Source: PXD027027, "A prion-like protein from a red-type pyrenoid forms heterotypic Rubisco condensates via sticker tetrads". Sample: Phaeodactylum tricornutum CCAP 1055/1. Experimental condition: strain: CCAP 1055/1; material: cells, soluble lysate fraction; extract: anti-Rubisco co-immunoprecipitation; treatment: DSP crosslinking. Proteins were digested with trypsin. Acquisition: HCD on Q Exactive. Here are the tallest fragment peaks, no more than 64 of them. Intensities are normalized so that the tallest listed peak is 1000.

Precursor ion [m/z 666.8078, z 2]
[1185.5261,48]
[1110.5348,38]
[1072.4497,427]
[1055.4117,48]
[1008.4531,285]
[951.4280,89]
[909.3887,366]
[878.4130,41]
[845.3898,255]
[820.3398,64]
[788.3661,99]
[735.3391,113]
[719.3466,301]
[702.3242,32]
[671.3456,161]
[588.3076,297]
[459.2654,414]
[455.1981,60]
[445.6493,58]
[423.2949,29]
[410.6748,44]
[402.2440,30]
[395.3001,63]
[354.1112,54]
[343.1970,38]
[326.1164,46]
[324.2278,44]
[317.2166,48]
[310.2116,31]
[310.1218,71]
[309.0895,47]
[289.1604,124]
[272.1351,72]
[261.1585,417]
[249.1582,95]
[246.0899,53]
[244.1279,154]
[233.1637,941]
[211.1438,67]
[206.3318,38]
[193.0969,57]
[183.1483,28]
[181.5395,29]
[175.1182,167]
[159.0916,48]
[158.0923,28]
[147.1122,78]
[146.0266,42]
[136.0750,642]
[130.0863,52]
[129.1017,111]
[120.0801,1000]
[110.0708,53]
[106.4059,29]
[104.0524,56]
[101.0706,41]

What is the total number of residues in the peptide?
It contains 10 residues.

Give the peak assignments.
175.1182  y1
289.1604  y2
402.2440  y3
459.2654  y4
588.3076  y5
735.3391  y6
909.3887  y7
455.1981  y7^2+
1072.4497  y8
1185.5261  y9
261.1585  b2
158.0923  y1-17
272.1351  y2-17
671.3456  y6-64
845.3898  y7-64
1008.4531  y8-64
233.1637  a2
104.0524  Imm-M
120.0801  Imm-F
136.0750  Imm-Y

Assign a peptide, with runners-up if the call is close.
FLYC[+71.0371]M[+15.9949]EGINR
Confidence in the match: probable
Close rivals: n/a

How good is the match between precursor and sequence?
m/z calculated: 666.8074. Resulting error: +0.6 ppm.

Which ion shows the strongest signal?
The ion observed at m/z 120.0801 is Imm-F. It represents the immonium ion of phenylalanine.

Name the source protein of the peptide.
Ribulose bisphosphate carboxylase large chain (rbcL, Q9TK52), residues 222 to 231.

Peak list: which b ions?
b2.